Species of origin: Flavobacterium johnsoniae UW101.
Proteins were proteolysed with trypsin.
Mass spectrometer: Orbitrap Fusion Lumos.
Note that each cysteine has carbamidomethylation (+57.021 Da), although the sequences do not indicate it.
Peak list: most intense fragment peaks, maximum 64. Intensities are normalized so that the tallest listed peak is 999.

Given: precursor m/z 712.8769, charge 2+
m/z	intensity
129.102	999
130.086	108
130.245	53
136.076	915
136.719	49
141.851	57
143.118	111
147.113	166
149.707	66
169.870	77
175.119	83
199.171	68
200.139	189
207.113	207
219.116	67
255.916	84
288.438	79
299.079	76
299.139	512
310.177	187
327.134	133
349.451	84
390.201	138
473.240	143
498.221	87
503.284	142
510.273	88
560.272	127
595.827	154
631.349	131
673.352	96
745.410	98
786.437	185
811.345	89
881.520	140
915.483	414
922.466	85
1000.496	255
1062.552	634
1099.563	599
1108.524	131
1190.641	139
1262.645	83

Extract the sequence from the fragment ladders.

Precursor (2+) at m/z 712.8769: neutral mass 1423.739 Da.

y ladder from the C-terminus, baseline water + proton = 19.018:
y1 147.113: +128.095 = K
y2 310.177: +163.064 = Y
y3 473.240: +163.063 = Y
y4 560.272: +87.032 = S
y5 673.352: +113.080 = L/I
y6 786.437: +113.085 = L/I
y7 915.483: +129.046 = E
y8 1062.552: +147.069 = F
y9 1190.641: +128.089 = K
From the final y ion to the whole peptide (MH+): 234.11 = tentatively A + Y, or F + S, or H + P, order unknown

These steps get as far as [234.11 Da]KFELLSYYK, leaving the gaps open. Each L may be isoleucine.

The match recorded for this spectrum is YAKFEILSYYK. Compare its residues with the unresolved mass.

The gap of 234.11 is YA, calculated 234.100.
The whole peptide comes to 1423.739 Da, against 1423.739 measured.

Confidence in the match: very high, 99%
Peak labels: 129.102: y1-H2O | 130.086: y1-NH3 | 136.076: immonium Y | 147.113: y1 | 200.139: internal-AK | 207.113: a2 | 299.139: internal-YY-CO | 310.177: y2 | 327.134: internal-YY | 390.201: internal-FEI | 473.240: y3 | 503.284: internal-FEIL | 510.273: b4 | 560.272: y4 | 595.827: y9++ | 631.349: y10++ | 673.352: y5 | 786.437: y6 | 915.483: y7 | 1062.552: y8 | 1190.641: y9